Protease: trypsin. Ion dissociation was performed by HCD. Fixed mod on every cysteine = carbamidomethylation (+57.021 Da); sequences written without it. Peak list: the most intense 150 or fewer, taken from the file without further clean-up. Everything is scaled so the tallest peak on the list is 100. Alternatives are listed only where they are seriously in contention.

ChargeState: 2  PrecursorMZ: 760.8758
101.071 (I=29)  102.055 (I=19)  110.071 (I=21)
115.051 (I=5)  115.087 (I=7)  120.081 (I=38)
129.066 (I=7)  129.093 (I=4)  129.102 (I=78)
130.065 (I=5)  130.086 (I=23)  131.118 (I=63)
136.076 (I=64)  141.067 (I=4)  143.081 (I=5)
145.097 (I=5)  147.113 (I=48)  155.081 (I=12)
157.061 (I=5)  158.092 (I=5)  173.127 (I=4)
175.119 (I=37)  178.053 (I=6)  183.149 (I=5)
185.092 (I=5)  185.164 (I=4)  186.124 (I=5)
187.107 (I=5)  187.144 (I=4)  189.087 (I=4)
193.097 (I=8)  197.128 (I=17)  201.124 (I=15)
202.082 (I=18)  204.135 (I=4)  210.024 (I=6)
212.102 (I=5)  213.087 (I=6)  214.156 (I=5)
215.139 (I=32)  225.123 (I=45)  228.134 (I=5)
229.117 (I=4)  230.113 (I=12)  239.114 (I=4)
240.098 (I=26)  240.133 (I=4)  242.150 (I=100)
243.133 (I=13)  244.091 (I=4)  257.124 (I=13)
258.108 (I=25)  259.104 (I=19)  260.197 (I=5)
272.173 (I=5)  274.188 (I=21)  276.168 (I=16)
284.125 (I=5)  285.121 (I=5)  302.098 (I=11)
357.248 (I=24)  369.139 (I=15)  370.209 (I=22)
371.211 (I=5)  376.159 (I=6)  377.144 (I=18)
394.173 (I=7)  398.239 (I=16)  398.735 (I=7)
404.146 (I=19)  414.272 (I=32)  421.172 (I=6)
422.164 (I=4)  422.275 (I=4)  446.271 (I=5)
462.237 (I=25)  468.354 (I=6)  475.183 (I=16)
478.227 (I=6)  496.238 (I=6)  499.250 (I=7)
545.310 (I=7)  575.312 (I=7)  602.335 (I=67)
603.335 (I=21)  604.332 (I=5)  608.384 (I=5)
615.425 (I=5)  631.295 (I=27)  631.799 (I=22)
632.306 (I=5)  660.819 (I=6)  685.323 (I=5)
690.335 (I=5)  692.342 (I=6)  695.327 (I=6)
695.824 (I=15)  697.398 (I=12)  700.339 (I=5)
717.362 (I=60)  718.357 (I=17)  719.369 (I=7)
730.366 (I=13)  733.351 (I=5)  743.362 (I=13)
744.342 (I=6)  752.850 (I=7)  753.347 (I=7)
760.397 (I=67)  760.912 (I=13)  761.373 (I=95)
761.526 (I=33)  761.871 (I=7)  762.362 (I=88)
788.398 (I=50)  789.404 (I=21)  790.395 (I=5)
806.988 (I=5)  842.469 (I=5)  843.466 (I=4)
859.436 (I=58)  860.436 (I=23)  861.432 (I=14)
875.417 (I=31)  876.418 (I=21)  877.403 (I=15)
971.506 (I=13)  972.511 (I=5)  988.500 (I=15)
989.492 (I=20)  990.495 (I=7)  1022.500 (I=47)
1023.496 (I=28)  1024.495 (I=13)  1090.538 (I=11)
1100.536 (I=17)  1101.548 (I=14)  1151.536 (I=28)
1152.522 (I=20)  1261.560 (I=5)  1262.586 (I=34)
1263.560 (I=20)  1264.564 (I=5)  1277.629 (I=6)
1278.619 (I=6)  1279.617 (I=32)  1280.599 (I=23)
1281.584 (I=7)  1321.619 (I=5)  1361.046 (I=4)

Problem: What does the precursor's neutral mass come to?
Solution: By the relation M = (m/z − 1.00728) × 2, M is 1519.737 Da.

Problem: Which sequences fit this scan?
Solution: LQQEYAAN[+0.9840]GMGPLK (confident, 99%)

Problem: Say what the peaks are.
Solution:
101.071  Imm-Q
102.055  Imm-E
115.087  internal-AA-CO
129.102  y1-H2O
130.086  y1-NH3
136.076  Imm-Y
143.081  internal-AA
147.113  y1
155.081  internal-GP
214.156  a2
225.123  b2-NH3
230.113  internal-QE-CO
240.098  internal-QE-H2O
242.150  b2
244.091  internal-AN[+0.9840]G
257.124  internal-QQ
258.108  internal-QE
260.197  y2
357.248  y3
370.209  b3
371.211  b3 M+1
414.272  y4
421.172  internal-QEY
499.250  b4
545.310  y5
602.335  y6
603.335  y6 M+1
631.295  y12-H2O(2+)
631.799  y12-H2O(2+) M+1
632.306  y12-H2O(2+) M+2
695.327  y13-H2O(2+)
695.824  y13-NH3(2+)
700.339  y7-NH3
717.362  y7
733.351  b6
788.398  y8
789.404  y8 M+1
859.436  y9
860.436  y9 M+1
1022.500  y10
1023.496  y10 M+1
1024.495  y10 M+2
1151.536  y11
1261.560  b12
1262.586  y12-NH3

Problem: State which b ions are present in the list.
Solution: b2, b3, b4, b6 and b12.

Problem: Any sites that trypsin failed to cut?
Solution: No, none.

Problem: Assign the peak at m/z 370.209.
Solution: The ion b3 gives the peak at m/z 370.209; it corresponds to the first 3 residues (LQQ), charge 1+.